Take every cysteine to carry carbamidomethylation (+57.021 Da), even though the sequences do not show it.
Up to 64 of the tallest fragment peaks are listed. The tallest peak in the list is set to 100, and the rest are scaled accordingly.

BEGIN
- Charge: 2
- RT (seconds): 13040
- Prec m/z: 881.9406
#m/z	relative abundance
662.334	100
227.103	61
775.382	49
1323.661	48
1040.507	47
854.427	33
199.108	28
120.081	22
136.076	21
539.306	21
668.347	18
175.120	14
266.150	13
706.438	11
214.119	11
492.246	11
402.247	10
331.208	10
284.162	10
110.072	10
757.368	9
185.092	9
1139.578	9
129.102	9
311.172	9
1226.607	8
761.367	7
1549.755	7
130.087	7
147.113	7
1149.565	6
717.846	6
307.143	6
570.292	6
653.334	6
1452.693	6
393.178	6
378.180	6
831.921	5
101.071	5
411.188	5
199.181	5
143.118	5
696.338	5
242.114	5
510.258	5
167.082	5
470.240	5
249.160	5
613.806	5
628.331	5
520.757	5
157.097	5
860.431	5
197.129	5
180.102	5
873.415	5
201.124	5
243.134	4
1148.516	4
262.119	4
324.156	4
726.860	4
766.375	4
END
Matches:
1. [Carbamyl]-GLPEPSVWWEHAGVR	near certain, 99%
PTMs: carbamylation on the N-terminus | Chemical formula: C81H115N23O22 | Theoretical neutral mass: 1761.8587 Da | Intensity explained: 77% | Organism: Homo sapiens
Peak assignments:
mz,ion
175.12,y1 +R
331.21,y3 +GV
402.25,y4 +A
539.31,y5 +H
668.35,y6 +E
854.43,y7 +W
1040.51,y8 +W
520.76,y8++
1139.58,y9 +V
570.29,y9++
1226.61,y10 +S
613.81,y10++
1323.66,y11 +P
662.33,y11++
1452.69,y12 +E
726.86,y12++
1549.76,y13 +P
775.38,y13++
831.92,y14++ +L
214.12,b2 +[Carbamyl]-GL
311.17,b3 +P
653.33,y11-H2O++
717.85,y12-H2O++
766.38,y13-H2O++
129.10,GV-CO internal
157.10,GV internal
167.08,PS-H2O internal
185.09,PS internal
199.11,PE-CO internal
227.10,PE internal
266.15,PSV-H2O internal
284.16,PSV internal
324.16,PEP internal
411.19,PEPS internal
470.24,PSVW internal
510.26,PEPSV internal
696.34,PEPSVW internal
110.07,Imm-H

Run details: This sample is of Homo sapiens origin. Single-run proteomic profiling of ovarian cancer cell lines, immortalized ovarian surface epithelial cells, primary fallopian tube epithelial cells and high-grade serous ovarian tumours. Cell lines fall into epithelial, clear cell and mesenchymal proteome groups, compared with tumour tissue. Conditions of this sample: material: cell line; strain: KURAMOCHI. Peptides were produced with trypsin as the protease. Note that fragmentation was by HCD.